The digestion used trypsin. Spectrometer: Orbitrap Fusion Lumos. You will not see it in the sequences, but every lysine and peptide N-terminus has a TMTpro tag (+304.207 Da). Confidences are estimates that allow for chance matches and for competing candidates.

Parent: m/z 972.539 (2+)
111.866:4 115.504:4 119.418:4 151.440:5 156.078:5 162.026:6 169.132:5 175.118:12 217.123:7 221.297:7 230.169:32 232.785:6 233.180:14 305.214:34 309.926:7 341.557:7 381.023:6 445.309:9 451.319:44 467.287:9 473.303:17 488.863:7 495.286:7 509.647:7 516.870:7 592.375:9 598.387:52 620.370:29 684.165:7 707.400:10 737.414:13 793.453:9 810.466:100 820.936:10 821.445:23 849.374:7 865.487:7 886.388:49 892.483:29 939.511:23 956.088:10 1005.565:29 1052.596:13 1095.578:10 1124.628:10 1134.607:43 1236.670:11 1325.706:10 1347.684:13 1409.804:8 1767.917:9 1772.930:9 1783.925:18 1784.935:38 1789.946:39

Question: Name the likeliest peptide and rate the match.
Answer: PAFSNALEPDFK [99%]

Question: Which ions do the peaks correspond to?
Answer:
451.319  y1+
598.387  y2+
810.466  y4+
939.511  y5+
1052.596  y6+
473.303  b2+
620.370  b3+
707.400  b4+
821.445  b5+
892.483  b6+
1005.565  b7+
1134.607  b8+
445.309  a2+
592.375  a3+
793.453  a5+
305.214  cleaved tag